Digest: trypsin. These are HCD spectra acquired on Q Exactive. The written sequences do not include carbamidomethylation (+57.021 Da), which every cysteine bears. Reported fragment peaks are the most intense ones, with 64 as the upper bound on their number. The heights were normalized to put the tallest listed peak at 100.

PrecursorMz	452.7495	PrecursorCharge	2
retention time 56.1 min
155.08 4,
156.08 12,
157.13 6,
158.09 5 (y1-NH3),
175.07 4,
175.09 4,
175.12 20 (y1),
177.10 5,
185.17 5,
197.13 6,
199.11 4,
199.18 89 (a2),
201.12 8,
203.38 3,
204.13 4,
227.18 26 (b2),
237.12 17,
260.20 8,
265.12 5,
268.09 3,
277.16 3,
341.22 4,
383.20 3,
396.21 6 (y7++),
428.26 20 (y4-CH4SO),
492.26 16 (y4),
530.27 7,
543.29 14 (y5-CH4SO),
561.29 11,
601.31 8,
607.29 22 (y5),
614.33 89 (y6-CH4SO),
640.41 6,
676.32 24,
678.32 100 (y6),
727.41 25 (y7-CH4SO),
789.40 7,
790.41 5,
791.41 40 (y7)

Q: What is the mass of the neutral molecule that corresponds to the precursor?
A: 903.484 Da = 2 × (m/z − 1.00728).

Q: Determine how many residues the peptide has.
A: The peptide is 8 residues long.

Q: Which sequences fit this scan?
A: ILADM[+15.9949]AVR
Estimated probability: 0.99

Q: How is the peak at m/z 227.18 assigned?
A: The peak at m/z 227.18 is assigned to b2, which represents the first 2 residues (IL), charge 1+.